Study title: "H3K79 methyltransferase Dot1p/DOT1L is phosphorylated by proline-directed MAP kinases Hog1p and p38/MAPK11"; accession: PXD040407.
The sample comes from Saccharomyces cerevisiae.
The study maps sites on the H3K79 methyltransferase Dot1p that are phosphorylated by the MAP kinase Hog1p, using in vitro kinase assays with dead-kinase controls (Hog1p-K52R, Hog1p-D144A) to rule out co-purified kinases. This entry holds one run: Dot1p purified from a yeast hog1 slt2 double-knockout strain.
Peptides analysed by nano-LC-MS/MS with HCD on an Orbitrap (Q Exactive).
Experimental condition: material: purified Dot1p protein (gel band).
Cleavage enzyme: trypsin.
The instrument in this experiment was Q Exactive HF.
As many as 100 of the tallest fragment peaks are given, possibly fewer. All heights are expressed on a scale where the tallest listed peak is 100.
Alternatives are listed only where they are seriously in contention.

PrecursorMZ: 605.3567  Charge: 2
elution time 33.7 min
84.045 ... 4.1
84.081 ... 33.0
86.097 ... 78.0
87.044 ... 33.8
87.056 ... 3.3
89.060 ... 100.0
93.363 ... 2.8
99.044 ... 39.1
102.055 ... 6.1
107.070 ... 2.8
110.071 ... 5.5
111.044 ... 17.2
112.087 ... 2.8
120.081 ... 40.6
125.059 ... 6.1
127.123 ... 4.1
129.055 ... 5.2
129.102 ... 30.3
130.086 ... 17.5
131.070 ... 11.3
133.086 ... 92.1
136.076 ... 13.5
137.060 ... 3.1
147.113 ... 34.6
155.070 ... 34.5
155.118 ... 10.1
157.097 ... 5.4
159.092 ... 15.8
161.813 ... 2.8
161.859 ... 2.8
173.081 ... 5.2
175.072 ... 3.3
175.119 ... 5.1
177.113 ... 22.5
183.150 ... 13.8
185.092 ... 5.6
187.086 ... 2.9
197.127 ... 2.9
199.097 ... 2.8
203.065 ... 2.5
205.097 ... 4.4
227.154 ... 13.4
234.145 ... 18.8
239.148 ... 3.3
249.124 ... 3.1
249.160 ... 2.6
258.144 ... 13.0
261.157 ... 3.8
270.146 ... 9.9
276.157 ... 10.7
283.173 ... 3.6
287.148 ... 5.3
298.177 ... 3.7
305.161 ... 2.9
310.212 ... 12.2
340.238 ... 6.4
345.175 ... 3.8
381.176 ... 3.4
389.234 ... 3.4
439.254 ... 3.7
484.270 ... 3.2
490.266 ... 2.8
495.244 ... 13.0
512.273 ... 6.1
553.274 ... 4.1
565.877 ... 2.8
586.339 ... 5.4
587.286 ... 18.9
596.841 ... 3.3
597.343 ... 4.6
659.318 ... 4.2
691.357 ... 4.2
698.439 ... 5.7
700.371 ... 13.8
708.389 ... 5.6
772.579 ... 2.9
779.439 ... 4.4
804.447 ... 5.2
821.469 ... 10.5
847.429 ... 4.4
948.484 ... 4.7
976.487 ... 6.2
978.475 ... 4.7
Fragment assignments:
147.113  y1 +K
276.157  y2 +E
389.234  y3 +L
698.439  y6 +PVL
155.118  b1 +[Delta:H(2)C(2)]-K
270.146  b2 +D
512.273  b4 +EI
305.161  b5 2+ +P
708.389  b6 +V
821.469  b7 +L
129.102  y1-H2O
130.086  y1-NH3
258.144  y2-H2O
381.176  b3-H2O
495.244  b4-NH3
691.357  b6-NH3
804.447  b7-NH3
127.123  a1
596.841  p-NH3 2+
310.212  int. IPV
439.254  int. EIPV
84.045  imm. E-H2O
84.081  imm. K-NH3
86.097  imm. L/I
102.055  imm. E
597.343  p-NH3 2+ M+1
Proposed peptide: [Delta:H(2)C(2)]-KDEIPVLLEK (65%)
Precursor neutral mass: 1208.699 Da